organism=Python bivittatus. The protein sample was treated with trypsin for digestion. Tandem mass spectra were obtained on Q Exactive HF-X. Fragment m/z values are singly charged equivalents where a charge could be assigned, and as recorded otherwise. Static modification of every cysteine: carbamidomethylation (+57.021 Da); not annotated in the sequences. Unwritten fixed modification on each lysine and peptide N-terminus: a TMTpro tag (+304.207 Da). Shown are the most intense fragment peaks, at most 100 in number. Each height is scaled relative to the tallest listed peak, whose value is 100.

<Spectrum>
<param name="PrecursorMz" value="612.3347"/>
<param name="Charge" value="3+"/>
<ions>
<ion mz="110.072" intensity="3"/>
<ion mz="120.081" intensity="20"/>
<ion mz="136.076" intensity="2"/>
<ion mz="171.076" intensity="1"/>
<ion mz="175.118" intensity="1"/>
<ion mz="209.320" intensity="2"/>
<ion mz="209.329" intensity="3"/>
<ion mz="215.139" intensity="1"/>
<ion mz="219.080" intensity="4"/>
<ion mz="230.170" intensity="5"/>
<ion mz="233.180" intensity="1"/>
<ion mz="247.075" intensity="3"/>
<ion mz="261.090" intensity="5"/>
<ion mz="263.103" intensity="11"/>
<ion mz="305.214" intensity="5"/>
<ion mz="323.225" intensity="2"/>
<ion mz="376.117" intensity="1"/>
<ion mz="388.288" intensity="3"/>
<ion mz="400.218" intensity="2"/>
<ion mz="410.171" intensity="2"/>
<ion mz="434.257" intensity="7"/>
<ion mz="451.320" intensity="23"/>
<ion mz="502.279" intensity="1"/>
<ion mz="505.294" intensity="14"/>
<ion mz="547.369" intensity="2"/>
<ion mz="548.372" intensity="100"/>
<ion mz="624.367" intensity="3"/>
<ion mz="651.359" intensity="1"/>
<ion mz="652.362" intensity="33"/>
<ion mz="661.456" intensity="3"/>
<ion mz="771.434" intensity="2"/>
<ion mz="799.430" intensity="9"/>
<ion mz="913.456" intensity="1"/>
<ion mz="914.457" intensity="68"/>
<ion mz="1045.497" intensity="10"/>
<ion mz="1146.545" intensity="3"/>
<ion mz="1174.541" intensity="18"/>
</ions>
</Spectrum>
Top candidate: EAFFDMELPK
Confidence in the match: 0.99
Other candidates: none close
PTMs: only the fixed ones
Chemical formula: C73[13C]14H133N13[15N]4O23S
Matched intensity: 92%
Bonds covered: 9 of 9
Protein: Inter-alpha-trypsin inhibitor heavy chain H3 (LOC103062259, A0A9F2RDP0)
Position in protein: 76-85
Measured neutral mass: 1833.982 Da
Explained peaks: {"immonium F": 120.081, "int. DM-CO": 219.080, "int. DM": 247.075, "int. ME": 261.090, "int. FD": 263.103, "cleaved tag": 305.214, "int. DME": 376.117, "int. FFD": 410.171, "b1": 434.257, "y1": 451.320, "b2": 505.294, "y2": 548.372, "a3": 624.367, "b3": 652.362, "y3": 661.456, "a4": 771.434, "b4": 799.430, "b5": 914.457, "b6": 1045.497, "a7": 1146.545, "b7": 1174.541}